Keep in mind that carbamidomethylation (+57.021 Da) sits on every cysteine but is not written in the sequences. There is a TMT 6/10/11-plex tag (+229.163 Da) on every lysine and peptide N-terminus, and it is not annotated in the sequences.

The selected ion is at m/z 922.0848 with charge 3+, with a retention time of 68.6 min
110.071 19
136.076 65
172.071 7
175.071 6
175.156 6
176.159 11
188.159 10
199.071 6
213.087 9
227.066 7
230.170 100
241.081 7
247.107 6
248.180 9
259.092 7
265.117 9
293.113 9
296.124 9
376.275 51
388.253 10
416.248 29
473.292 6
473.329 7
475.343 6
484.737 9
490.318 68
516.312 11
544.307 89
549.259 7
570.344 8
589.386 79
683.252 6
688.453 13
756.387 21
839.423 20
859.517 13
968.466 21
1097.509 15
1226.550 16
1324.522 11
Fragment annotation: y(1) at 376.275; y(2) at 490.318; y(3) at 589.386; y(4) at 688.453; y(6) at 859.517; b(1) at 416.248; b(2) at 544.307; b(4) at 756.387; b(8) at 1324.522; y(2)-NH3 at 473.292; b(5)-H3PO4 at 839.423; b(6)-H3PO4 at 968.466; b(7)-H3PO4 at 1097.509; b(8)-H3PO4 at 1226.550; a(1) at 388.253; a(2) at 516.312; int GN at 172.071; int SS at 175.071; int PD at 213.087; int EE-H2O at 241.081; int EE at 259.092; int EY-CO at 265.117; int EY at 293.113; imm(Y) at 136.076; whole tag at 230.170
Best hit: WQPDT(ph)EEEYEDSSGNVVNK
Probability correct: 0.99
Alternative assignments: none
Elemental formula: C110[13C]8H177N26[15N]2O46P
Calculated monoisotopic mass: 2763.2318 Da
Protein: Splicing factor 3A subunit 3 (SF3A3, Q12874)
Species: Homo sapiens
Observed mass: 2763.233 Da

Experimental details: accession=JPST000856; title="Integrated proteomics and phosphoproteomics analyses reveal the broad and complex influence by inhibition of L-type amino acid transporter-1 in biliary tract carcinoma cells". The sample was sourced from Homo sapiens. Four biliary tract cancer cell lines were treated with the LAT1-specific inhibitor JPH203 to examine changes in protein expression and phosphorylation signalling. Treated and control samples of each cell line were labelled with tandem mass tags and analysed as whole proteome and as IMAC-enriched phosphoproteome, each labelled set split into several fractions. Sample details: strain: KKU-213; material: biliary tract cancer cells; extract: IMAC phosphopeptide enrichment. Enzyme: trypsin. The experiment used Q Exactive as its mass spectrometer.